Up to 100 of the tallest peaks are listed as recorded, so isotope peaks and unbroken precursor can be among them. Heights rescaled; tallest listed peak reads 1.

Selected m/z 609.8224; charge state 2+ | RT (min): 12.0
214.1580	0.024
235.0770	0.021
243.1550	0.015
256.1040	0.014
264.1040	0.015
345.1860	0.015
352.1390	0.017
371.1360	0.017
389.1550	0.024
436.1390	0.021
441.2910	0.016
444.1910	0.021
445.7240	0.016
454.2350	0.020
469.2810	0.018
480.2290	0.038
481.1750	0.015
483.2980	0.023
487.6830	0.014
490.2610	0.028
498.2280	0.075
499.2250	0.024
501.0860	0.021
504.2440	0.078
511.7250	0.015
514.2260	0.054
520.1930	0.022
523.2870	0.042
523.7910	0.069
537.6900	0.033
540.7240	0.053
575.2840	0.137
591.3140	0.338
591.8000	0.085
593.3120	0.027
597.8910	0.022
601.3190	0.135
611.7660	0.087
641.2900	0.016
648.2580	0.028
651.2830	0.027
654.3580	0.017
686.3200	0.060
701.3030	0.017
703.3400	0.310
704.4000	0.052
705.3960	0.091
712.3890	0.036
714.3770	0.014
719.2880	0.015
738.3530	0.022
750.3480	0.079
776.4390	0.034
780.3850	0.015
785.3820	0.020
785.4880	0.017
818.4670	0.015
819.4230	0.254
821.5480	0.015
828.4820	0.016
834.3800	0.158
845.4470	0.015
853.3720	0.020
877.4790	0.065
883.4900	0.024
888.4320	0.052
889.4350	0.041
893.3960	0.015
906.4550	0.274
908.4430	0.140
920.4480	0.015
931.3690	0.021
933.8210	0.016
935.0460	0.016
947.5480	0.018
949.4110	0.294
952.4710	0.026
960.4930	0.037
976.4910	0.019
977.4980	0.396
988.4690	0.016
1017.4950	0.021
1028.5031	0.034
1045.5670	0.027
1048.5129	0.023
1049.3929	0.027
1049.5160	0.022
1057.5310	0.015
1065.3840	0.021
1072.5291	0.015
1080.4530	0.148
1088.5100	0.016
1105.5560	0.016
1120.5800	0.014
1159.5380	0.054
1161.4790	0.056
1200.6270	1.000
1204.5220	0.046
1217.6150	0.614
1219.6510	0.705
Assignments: 214.1580 [a2] | 490.2610 [y5] | 498.2280 [b5-NH3] | 591.3140 [y6] | 601.3190 [precursor-NH3(2+)] | 704.4000 [y7] | 819.4230 [y8] | 888.4320 [y9-H2O] | 889.4350 [y9-H2O M+1] | 906.4550 [y9] | 977.4980 [y10] | 1072.5291 [b11]
Hits: {"QLASDITQSGAK": "99%"}
Calculated mass: 1217.6252 Da
Precursor mass error: +4.2 ppm
Intensity explained: 23%
Bond coverage: 7 of 11
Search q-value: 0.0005
Precursor neutral mass: 1217.630 Da
Residues whose order the peaks leave open: Q1-L2, Q8-A11

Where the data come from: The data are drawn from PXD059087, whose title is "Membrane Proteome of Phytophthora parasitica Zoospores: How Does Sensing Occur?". Source species: Phytophthora nicotianae. Conditions of this sample: material: zoospore flagella membrane fraction; time: zoospore stage; medium: V8 liquid medium, then 2% water agar for 7 days, zoospores released in water; extract: membrane-enriched (Mem-PER), SDS-PAGE gel band in-gel tryptic digest. Peptides were produced with trypsin as the protease. Spectra were acquired on timsTOF Pro.